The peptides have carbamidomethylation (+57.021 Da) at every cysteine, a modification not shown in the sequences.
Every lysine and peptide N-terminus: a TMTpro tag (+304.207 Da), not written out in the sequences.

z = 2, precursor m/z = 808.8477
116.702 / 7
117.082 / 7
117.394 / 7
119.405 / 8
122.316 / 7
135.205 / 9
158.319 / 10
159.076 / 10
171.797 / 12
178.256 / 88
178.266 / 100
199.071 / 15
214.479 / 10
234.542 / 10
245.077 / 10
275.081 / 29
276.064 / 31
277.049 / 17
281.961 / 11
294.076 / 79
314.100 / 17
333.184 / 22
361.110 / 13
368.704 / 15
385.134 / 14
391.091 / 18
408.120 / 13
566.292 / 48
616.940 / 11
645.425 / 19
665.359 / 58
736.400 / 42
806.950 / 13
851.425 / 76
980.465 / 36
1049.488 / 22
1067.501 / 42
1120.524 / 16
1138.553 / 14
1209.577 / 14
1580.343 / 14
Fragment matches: 294.08 [y2 +CD], 408.12 [y3 +N], 566.29 [b2 +TC], 665.36 [b3 +V], 736.40 [b4 +A], 851.43 [b5 +D], 980.47 [b6 +E], 1067.50 [b7 +S], 1209.58 [b9 +AA], 276.06 [y2-H2O], 391.09 [y3-NH3], 1049.49 [b7-H2O], 1120.52 [b8-H2O], 159.08 [int SA], 245.08 [int DE], 275.08 [int NC]
Peptide call: TCVADESAANCD
Reliability: 99%
Modified residues: only the fixed ones
Calculated mass: 1615.6779 Da
Matched intensity: 54%
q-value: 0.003
From protein: Albumin (Alb, P07724)
Organism: Mus musculus
Precursor neutral mass: 1615.681 Da
Peptide ends: one end was not made by the enzyme

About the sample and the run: The sample is from Mus musculus. The sample: material: heart. Protease: trypsin. Data were collected with HCD fragmentation on Orbitrap Fusion Lumos.